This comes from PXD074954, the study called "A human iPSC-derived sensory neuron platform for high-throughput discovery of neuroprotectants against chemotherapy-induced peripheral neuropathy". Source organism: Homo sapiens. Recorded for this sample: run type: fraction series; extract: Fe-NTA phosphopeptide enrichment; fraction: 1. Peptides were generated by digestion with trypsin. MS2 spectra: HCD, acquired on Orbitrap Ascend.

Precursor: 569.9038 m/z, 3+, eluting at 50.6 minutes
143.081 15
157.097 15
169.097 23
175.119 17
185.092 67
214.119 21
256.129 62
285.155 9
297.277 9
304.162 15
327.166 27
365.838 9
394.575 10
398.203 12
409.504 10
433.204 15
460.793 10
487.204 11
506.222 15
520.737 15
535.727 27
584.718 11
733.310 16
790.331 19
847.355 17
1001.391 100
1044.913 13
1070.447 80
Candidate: [Acetyl]-AAAAAAAPS[Phospho]GGGGGGEEER (secure)
Molecular formula: C64H103N22O31P | Theoretical neutral mass: 1706.6897 Da | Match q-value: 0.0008 | Species: Homo sapiens
Marked peaks:
143.081 15 AA internal
157.097 15 a_2
169.097 23 AP internal
175.119 17 y_1
185.092 67 b_2
214.119 21 AAA internal
256.129 62 b_3
285.155 9 AAAA internal
297.277 9 ?
304.162 15 y_2
327.166 27 b_4
365.838 9 ?
394.575 10 ?
398.203 12 b_5
409.504 10 ?
433.204 15 y_3
460.793 10 ?
487.204 11 y_11-H3PO4^2
506.222 15 ?
520.737 15 ?
535.727 27 y_12-H3PO4^2
584.718 11 y_12^2
733.310 16 y_7
790.331 19 y_8
847.355 17 y_9
1001.391 100 ?
1044.913 13 ?
1070.447 80 y_12-H3PO4